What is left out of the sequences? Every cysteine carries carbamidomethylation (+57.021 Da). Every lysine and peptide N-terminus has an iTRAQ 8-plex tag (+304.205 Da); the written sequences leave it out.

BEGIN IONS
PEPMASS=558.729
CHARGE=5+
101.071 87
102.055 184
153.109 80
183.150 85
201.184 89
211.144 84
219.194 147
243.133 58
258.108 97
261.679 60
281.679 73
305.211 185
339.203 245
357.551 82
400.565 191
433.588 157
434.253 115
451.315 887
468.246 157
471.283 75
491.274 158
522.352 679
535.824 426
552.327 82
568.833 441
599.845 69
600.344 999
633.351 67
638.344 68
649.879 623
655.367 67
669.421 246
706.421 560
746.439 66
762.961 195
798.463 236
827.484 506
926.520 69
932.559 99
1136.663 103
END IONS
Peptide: EGFKEVLIEPLQQ[Deamidated]FAK
Confidence: 0.95
Next best: none found
Chemical formula: C109[13C]21H209N28[15N]3O35; Theoretical neutral mass: 2788.6143 Da; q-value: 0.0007; Residues whose order the peaks leave open: P10-L11
Peak identities: 451.315 = y1 | 522.352 = y2 | 261.679 = y2^2+ | 669.421 = y3 | 798.463 = y4 | 926.520 = y5 | 1136.663 = y7 | 568.833 = y7^2+ | 633.351 = y8^2+ | 746.439 = y10^2+ | 434.253 = b1 | 491.274 = b2 | 638.344 = b3 | 535.824 = b4^2+ | 600.344 = b5^2+ | 649.879 = b6^2+ | 706.421 = b7^2+ | 762.961 = b8^2+ | 827.484 = b9^2+ | 932.559 = b11^2+ | 183.150 = internal PL-CO | 211.144 = internal PL | 243.133 = internal IE | 258.108 = internal QQ[Deamidated] | 339.203 = internal PLQ | 468.246 = internal EPLQ | 101.071 = imm. Q | 102.055 = imm. E | 305.211 = cleaved tag

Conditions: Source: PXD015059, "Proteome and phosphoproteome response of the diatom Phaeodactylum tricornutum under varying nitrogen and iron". The sample was taken from Phaeodactylum tricornutum. Conditions of this sample: material: cells. Peptides were generated by digestion with trypsin. Note that the instrument was LTQ Orbitrap Velos.